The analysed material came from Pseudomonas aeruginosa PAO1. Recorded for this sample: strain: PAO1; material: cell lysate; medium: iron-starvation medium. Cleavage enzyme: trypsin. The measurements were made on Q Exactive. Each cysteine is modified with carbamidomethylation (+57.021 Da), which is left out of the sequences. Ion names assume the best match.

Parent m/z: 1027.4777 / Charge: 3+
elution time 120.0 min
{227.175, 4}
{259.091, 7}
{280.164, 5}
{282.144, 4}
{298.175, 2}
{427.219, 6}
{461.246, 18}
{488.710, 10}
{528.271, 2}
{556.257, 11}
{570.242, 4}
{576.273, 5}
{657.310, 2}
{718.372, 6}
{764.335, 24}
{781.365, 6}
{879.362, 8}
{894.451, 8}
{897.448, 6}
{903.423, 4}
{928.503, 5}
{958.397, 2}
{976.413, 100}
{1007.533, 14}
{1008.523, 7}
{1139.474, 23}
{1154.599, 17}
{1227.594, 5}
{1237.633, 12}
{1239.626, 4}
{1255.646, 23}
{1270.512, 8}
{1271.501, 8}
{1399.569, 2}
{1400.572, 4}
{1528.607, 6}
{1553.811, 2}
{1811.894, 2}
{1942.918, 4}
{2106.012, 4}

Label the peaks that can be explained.
461.246  y4
576.273  y5
764.335  y7
879.362  y8
976.413  y9
488.710  y9^2
1139.474  y10
570.242  y10^2
1270.512  y11
1399.569  y12
1528.607  y13
227.175  b2
781.365  b7
894.451  b8
1007.533  b9
1154.599  b10
1255.646  b11
958.397  y9-18
1237.633  b11-18
718.372  b13-18^2
259.091  EE internal
280.164  PTV-18 internal
298.175  PTV internal
427.219  PTVE internal
556.257  PTVEE internal

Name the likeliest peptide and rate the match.
LLEAGCHLLFTPTVEEMYPDGMDGQTR
Confidence in the match: confident